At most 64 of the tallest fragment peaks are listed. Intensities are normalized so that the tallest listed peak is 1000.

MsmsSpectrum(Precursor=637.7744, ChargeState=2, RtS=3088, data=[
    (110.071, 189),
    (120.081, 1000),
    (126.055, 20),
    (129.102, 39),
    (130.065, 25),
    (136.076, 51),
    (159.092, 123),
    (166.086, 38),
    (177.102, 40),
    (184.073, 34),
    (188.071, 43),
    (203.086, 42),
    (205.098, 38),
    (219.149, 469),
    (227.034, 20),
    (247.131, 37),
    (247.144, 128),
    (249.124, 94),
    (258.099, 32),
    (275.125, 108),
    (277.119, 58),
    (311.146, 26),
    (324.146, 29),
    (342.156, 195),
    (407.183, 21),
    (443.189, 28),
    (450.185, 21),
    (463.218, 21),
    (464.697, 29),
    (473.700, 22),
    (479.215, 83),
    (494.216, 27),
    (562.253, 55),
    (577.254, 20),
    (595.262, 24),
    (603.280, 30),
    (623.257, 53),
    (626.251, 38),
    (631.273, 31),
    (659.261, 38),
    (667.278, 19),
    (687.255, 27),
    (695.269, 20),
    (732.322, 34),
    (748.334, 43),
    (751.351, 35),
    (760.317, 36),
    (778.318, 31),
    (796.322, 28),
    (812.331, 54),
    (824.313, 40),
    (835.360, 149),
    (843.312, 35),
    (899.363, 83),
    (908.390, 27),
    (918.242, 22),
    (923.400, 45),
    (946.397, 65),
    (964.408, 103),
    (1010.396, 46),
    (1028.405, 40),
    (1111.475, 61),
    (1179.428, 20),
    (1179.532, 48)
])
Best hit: VFESWM(ox)HHW (99%)
PTMs: oxidation on M6
Molecular formula: C61H75N15O14S
Precursor mass error: +0.3 ppm
Backbone bonds with an ion: 7 of 8
Measured neutral mass: 1273.534 Da
Residues the ladder does not order: V1-F2
Fragment annotation:
110.07 imm(H)
120.08 imm(F)
159.09 imm(W)
205.10 y1
219.15 a2
247.13 int. HH-CO
247.14 b2
249.12 int. FE-CO
275.13 int. HH
277.12 int. FE
324.15 y2-H2O
342.16 y2
450.19 y6 2+
463.22 b4
479.22 y3
562.25 y4-CH4SO
626.25 y4
748.33 y5-CH4SO
778.32 b6-H2O
812.33 y5
835.36 y6-CH4SO
899.36 y6
964.41 y7-CH4SO
1010.40 y7-H2O
1028.41 y7
1111.48 y8-CH4SO

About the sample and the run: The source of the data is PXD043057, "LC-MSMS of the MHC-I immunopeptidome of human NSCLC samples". The origin of the sample is Homo sapiens. Conditions of this sample: material: lung tumor tissue; clinical group: non-small cell lung carcinoma; extract: MHC class I immunoprecipitation (W6/32), eluted peptides. Sample preparation did not include digestion with a protease. These spectra were measured on orbitrap.